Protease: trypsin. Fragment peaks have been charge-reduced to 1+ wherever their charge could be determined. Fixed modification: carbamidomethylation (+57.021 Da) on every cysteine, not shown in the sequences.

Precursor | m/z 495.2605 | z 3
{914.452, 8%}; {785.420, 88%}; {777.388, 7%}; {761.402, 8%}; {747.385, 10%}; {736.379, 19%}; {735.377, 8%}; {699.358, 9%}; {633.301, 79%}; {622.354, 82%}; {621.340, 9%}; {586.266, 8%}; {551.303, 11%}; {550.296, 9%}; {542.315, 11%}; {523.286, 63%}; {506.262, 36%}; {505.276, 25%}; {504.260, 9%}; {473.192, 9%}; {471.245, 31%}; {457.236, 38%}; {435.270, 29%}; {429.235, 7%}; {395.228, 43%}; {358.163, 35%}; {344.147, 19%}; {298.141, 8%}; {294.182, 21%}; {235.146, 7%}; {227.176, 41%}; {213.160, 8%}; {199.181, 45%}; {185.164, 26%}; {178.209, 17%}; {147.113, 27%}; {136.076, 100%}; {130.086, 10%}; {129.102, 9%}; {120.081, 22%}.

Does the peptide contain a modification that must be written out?
Negative.

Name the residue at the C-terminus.
Lysine (K).

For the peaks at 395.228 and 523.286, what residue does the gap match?
Between the peaks lies a gap of 128.058, matching glutamine (Q), for which the residue mass is 128.059.

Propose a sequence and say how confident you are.
ILEDVEYVQTFK [very high]

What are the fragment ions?
120.08: immonium F
129.10: y1-H2O
130.09: y1-NH3
136.08: immonium Y
147.11: y1
199.18: a2
227.18: b2
294.18: y2
344.15: internal-EDV
358.16: internal-LED
395.23: y3
471.25: b4
505.28: y4-H2O
506.26: y4-NH3
523.29: y4
622.35: y5
699.36: b6
785.42: y6
914.45: y7

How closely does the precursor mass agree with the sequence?
The calculated m/z equals 495.2608; accordingly, the error equals -0.6 ppm.

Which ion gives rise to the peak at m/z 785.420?
Ion y6 is the peak at m/z 785.420: the last 6 residues (YVQTFK), charge 1+.

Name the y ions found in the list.
y1, y2, y3, y4, y5, y6 and y7.